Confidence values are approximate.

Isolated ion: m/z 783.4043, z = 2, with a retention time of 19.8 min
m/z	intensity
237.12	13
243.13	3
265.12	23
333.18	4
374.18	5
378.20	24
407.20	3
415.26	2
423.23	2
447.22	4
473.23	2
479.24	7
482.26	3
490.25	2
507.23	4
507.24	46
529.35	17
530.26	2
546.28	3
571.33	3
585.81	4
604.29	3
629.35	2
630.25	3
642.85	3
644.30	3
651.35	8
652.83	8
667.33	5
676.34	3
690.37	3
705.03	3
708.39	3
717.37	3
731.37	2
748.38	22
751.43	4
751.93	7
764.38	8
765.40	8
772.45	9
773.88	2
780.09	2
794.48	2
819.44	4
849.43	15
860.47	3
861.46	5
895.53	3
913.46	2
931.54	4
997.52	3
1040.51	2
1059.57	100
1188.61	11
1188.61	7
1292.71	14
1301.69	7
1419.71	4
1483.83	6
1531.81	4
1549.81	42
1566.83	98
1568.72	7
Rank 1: TYIEPITPEFVEK 99%
Molecular formula: C74H112N14O23; Monoisotopic mass: 1564.8025 Da; Precursor error: -5.4 ppm; Share of listed intensity explained: 44%; Cleavages seen: 7 of 12; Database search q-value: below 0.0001; Protein's organism: Akkermansia muciniphila
Ion assignments: 748.38 [y6] | 849.43 [y7] | 1059.57 [y9] | 1188.61 [y10] | 1301.69 [y11] | 265.12 [b2] | 378.20 [b3] | 507.24 [b4] | 604.29 [b5] | 717.37 [b6] | 1419.71 [b12] | 731.37 [y6-NH3] | 585.81 [y10-H2O(2+)] | 642.85 [y11-NH3(2+)] | 237.12 [a2] | 243.13 [internal-IE]

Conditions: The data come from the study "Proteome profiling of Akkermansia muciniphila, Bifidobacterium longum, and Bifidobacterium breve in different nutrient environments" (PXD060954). Source organism: Akkermansia muciniphila ATCC BAA-835. Conditions of this sample: strain: ATCC BAA-835; treatment: monoculture; medium: BHI base medium; material: cell pellet; time: 24 h. Cleaved with trypsin. Acquisition was done on timsTOF Pro.